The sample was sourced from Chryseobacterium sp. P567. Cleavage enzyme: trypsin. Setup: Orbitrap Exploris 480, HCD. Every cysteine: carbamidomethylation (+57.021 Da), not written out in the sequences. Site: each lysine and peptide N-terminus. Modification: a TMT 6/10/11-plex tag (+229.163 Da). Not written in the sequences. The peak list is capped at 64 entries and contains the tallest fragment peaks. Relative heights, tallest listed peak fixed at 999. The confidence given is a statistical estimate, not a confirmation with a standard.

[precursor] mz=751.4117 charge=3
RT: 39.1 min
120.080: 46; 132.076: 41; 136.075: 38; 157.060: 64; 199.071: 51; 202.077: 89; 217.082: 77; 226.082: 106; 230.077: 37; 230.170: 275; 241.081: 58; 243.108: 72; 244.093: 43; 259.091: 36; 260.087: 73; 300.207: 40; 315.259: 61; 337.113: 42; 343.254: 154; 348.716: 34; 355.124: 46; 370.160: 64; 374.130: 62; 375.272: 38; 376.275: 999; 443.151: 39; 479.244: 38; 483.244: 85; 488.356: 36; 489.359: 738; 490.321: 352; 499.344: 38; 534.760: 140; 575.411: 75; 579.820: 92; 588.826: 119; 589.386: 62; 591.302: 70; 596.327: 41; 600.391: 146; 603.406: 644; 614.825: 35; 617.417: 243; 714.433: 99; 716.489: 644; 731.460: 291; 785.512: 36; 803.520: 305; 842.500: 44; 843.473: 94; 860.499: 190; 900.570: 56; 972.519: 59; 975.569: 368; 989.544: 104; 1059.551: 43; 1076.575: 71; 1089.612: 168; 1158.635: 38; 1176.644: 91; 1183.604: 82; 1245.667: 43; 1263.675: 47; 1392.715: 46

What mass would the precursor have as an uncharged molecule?
Mass (neutral) 2251.213 Da, computed as (m/z − 1.00728) × 3.

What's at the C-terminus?
Lysine, symbol K.

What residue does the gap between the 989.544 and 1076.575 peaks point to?
Peak-to-peak difference 87.031; matches serine (S), residue mass 87.032.

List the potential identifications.
IFILSGDNSSEENQLK
Confidence in the match: 99%

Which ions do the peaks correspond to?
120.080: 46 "imm F"; 132.076: 41 "n/a"; 136.075: 38 "n/a"; 157.060: 64 "n/a"; 199.071: 51 "int(SE-H2O)"; 202.077: 89 "n/a"; 217.082: 77 "int(SE)"; 226.082: 106 "int(EN-H2O)"; 230.077: 37 "int(DN)"; 230.170: 275 "tag ion"; 241.081: 58 "int(EE-H2O)"; 243.108: 72 "int(NQ)"; 244.093: 43 "int(EN)"; 259.091: 36 "int(EE)"; 260.087: 73 "int(SGD)"; 300.207: 40 "n/a"; 315.259: 61 "a1+"; 337.113: 42 "n/a"; 343.254: 154 "b1+"; 348.716: 34 "n/a"; 355.124: 46 "n/a"; 370.160: 64 "n/a"; 374.130: 62 "int(SGDN)"; 375.272: 38 "n/a"; 376.275: 999 "y1+"; 443.151: 39 "n/a"; 479.244: 38 "n/a"; 483.244: 85 "n/a"; 488.356: 36 "n/a"; 489.359: 738 "y2+"; 490.321: 352 "b2+"; 499.344: 38 "n/a"; 534.760: 140 "n/a"; 575.411: 75 "a3+"; 579.820: 92 "n/a"; 588.826: 119 "n/a"; 589.386: 62 "n/a"; 591.302: 70 "n/a"; 596.327: 41 "n/a"; 600.391: 146 "y3-NH3+"; 603.406: 644 "b3+"; 614.825: 35 "n/a"; 617.417: 243 "y3+"; 714.433: 99 "y4-NH3+"; 716.489: 644 "b4+"; 731.460: 291 "y4+"; 785.512: 36 "b5-H2O+"; 803.520: 305 "b5+"; 842.500: 44 "n/a"; 843.473: 94 "y5-NH3+"; 860.499: 190 "y5+"; 900.570: 56 "n/a"; 972.519: 59 "y6-NH3+"; 975.569: 368 "b7+"; 989.544: 104 "y6+"; 1059.551: 43 "y7-NH3+"; 1076.575: 71 "y7+"; 1089.612: 168 "b8+"; 1158.635: 38 "b9-H2O+"; 1176.644: 91 "b9+"; 1183.604: 82 "n/a"; 1245.667: 43 "b10-H2O+"; 1263.675: 47 "b10+"; 1392.715: 46 "b11+"

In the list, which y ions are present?
y1, y2, y3, y4, y5, y6 and y7.

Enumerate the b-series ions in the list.
b1, b2, b3, b4, b5, b7, b8, b9, b10 and b11.